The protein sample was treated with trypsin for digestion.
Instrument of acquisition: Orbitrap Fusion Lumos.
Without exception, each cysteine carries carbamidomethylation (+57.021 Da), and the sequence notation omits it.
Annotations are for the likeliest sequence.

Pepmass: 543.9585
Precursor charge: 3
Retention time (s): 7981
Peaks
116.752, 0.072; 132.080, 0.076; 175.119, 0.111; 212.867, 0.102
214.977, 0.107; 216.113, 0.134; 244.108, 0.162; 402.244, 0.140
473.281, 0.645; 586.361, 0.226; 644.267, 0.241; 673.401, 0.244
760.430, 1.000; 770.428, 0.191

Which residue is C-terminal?
That is arginine (R).

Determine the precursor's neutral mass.
1628.854 Da, i.e. (m/z − 1.00728) × 3.

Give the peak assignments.
175.12 [y1 +R], 402.24 [y3 +NI], 473.28 [y4 +A], 586.36 [y5 +I], 673.40 [y6 +S], 760.43 [y7 +S], 244.11 [b2 +GW], 644.27 [b6], 216.11 [a2]

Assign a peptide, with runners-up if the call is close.
1. GWGIDDLLSSIANIR	almost certain

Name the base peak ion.
It is y7 at m/z 760.430: the last 7 residues (SSIANIR), charge 1+.

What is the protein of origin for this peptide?
GTP-binding protein YqeH, possibly involved in replication initiation (yqeH, A0AAN1ZMR5), residues 144 to 158 (other genes whose proteins hold it: 2).